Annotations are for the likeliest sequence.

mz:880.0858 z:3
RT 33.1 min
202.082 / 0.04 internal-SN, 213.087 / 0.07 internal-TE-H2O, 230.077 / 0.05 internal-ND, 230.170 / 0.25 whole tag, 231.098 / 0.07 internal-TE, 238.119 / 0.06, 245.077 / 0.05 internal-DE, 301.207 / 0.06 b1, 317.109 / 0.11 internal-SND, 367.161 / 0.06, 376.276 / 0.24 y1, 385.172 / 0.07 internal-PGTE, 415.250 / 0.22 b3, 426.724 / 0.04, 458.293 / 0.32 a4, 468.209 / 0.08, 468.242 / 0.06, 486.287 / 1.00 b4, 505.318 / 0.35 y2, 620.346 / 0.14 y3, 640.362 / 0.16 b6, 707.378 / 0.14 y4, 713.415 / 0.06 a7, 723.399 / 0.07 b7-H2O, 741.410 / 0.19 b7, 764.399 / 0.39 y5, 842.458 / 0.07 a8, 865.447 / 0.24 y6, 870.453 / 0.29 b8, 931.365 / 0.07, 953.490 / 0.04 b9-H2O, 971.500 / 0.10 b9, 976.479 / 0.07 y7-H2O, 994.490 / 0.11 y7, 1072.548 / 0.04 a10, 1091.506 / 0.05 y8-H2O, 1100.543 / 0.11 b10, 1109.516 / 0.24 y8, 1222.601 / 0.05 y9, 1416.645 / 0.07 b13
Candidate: [TMT6plex]-AGGAPGTETESNDIDETGSDEK[TMT6plex]
Assignment confidence: 99%
Chemical formula: C101[13C]8H174N26[15N]2O47
Error: +2.3 ppm
Explained intensity: 94%
Cleavages seen: 17 of 21
Protein: Zinc-finger protein at 72D, isoform B (Zn72D, Q86BI3)
Position in protein: 849-870
Protein's organism: Drosophila melanogaster
Observed mass: 2637.236 Da

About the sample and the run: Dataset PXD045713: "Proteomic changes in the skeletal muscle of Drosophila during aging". This sample is of Drosophila melanogaster origin. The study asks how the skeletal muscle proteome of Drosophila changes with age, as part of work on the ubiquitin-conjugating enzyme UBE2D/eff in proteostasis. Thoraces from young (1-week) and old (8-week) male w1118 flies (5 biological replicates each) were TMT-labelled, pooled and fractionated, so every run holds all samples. Sample conditions: run type: fraction series; strain: w1118; material: thorax (skeletal muscle), male; mixed conditions: age 1 week and 8 weeks; fraction: 15. The peptides result from digestion with trypsin. Instrument: Orbitrap Fusion (fragmentation by HCD).